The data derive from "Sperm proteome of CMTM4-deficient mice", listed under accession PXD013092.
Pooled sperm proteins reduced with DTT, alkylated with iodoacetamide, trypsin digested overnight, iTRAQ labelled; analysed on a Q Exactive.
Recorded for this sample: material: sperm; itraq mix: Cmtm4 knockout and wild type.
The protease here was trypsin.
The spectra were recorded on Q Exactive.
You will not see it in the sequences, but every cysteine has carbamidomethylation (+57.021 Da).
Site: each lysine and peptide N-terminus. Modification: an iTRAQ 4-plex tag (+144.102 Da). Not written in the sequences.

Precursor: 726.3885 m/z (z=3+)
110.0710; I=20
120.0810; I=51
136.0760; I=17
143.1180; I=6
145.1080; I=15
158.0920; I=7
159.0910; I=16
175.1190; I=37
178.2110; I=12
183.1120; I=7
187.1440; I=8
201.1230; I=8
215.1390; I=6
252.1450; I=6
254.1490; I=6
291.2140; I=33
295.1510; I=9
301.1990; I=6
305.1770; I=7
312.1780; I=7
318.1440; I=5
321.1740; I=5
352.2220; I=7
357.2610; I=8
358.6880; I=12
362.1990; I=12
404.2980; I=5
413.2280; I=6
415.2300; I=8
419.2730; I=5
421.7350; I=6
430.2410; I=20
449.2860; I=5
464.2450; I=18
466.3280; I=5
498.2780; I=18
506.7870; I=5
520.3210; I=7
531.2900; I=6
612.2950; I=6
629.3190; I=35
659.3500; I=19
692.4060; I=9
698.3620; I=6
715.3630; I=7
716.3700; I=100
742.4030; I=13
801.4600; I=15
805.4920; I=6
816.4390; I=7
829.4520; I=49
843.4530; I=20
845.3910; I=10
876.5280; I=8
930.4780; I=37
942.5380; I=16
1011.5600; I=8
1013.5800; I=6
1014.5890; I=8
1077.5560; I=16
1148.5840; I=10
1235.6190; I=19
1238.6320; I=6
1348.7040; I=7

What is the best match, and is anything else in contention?
#1 LGN[+0.9840]TQGIISAFSTIMSVHR [0.95]

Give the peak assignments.
110.0710	imm(H)
120.0810	imm(F)
145.1080	tag ion
158.0920	y1-NH3
175.1190	y1
183.1120	internal-IS-H2O
187.1440	internal-TI-CO
201.1230	internal-IS
215.1390	internal-TI
295.1510	y2-NH3
312.1780	y2
413.2280	y7-H2O 2+
430.2410	b3
498.2780	y4
531.2900	b4
612.2950	y5-NH3
629.3190	y5
659.3500	b5
698.3620	b6-H2O
716.3700	b6
742.4030	y6
801.4600	a7
829.4520	b7
843.4530	y7
930.4780	y8
942.5380	b8
1011.5600	b9-H2O
1077.5560	y9
1148.5840	y10
1235.6190	y11
1348.7040	y12

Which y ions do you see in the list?
y1, y2, y4, y5, y6, y7, y8, y9, y10, y11 and y12.

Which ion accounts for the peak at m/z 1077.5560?
What appears at m/z 1077.5560 is y9, namely the last 9 residues (FSTIMSVHR), charge 1+.

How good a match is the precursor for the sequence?
The calculated m/z equals 726.3884; accordingly, the error equals +0.2 ppm.